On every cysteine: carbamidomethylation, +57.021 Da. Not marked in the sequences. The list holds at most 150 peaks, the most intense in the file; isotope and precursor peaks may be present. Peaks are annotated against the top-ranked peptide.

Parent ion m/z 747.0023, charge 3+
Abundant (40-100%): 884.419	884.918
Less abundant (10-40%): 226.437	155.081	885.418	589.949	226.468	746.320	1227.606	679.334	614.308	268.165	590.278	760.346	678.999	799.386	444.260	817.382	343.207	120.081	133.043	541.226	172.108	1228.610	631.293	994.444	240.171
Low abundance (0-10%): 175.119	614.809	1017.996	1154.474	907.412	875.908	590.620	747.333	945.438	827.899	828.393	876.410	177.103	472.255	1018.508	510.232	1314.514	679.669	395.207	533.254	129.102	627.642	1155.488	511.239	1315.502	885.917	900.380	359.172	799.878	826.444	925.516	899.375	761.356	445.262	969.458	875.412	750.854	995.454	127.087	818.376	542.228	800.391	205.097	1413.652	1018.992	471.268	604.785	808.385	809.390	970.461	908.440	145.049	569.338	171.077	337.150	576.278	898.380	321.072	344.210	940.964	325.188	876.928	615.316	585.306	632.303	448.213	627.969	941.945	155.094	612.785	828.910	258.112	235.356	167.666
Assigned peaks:
  175.119 y1+
  343.207 y3+
  172.108 y3++
  471.268 y4+
  631.293 y5+
  760.346 y6+
  907.412 y7+
  994.444 y8+
  1154.474 y9+
  1314.514 y10+
  569.338 b5+
  826.444 b7+
  925.516 b8+
  120.081 immonium F
  133.043 immonium C(cam)
  344.210 y3+ isotope
  761.356 y6+ isotope
  995.454 y8+ isotope
  1155.488 y9+ isotope
Best candidate: IKNNVEQVCCSFECQPAR (0.90)
Chemical formula: C91H147N29O31S3; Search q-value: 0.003; Protein match: Collagen alpha-1(VI) chain (COL6A1, P12109); Residues: 239-256; Taxon: Homo sapiens; Neutral mass: 2237.985 Da; Peptide ends: one end was not made by the enzyme; Order taken from the database: I1-V5, E6-Q7, P16-A17

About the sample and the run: Sample source (organism): Homo sapiens. Sample conditions: material: decellularized placental extracellular matrix. Enzyme used for proteolysis: trypsin. Instrument = Orbitrap Exploris 480.